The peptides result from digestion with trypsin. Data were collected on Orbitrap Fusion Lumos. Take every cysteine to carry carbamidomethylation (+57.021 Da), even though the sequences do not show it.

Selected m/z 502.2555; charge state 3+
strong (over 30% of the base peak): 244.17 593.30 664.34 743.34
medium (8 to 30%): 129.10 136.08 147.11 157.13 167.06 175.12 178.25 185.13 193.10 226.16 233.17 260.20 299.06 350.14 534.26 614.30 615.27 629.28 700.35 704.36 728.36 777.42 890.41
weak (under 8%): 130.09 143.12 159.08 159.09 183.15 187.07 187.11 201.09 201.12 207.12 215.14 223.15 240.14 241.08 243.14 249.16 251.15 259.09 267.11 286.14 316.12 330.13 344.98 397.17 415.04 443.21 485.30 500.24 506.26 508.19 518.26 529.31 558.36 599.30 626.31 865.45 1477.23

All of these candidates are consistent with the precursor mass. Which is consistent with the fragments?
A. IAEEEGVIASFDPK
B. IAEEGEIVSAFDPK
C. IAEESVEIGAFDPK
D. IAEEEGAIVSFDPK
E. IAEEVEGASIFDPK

Select A (IAEEEGVIASFDPK). Matched b and y ions by option: 10 for A, 8 for B, 5 for C, 7 for D and 7 for E.

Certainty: high, 99%
Annotated peaks: y1-NH3 = 130.09 | y1 = 147.11 | a2 = 157.13 | b2 = 185.13 | y2-H2O = 226.16 | y2 = 244.17 | internal EEG = 316.12 | internal AEE = 330.13 | internal SFD = 350.14 | b4 = 443.21 | y4 = 506.26 | y5 = 593.30 | b6 = 629.28 | y6 = 664.34 | a7 = 700.35 | b7 = 728.36 | y7 = 777.42